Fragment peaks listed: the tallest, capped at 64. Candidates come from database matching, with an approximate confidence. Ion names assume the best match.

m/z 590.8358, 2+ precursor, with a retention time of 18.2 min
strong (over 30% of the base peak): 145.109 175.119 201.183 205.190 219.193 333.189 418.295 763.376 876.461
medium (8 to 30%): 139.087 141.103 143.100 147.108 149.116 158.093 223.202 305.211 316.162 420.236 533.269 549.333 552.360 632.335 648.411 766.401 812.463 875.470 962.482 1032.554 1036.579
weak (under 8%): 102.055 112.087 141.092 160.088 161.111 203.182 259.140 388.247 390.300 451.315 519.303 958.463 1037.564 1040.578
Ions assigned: 175.119: y1 +R | 333.189: y3 +GT | 533.269: y5 +AE | 632.335: y6 +V | 763.376: y7 +M | 418.295: b1 +(+304.21)-I | 549.333: b2 +M | 648.411: b3 +V | 158.093: y1-NH3 | 259.140: y2-NH3 | 316.162: y3-NH3 | 390.300: a1 | 102.055: imm E | 112.087: imm R-NH3 | 305.211: tag ion
Sequence: (+304.21)-IMVAEGTR (confidence 0.99)
PTMs: an iTRAQ 8-plex tag on the N-terminus; Chemical formula: C43[13C]7H89N14[15N]O15S; Calculated monoisotopic mass: 1179.6588 Da; Share of listed intensity explained: 42%; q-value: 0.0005; Observed mass: 1179.657 Da

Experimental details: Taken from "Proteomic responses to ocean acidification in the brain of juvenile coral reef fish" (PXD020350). Sample origin: Acanthochromis polyacanthus. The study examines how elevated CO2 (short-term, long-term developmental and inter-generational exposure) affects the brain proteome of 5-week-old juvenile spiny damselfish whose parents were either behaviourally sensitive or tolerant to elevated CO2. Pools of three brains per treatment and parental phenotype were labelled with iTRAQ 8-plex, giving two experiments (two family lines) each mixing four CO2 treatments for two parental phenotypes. Recorded for this sample: material: whole brain; time: juvenile, 5 weeks old; extract: protein, tryptic peptides, SCX fractionated; mixed channels: control and elevated CO2 (short-term, long-term, inter-generational) for sensitive and tolerant parental phenotypes. The protease used was trypsin. Note that the instrument was Q Exactive HF.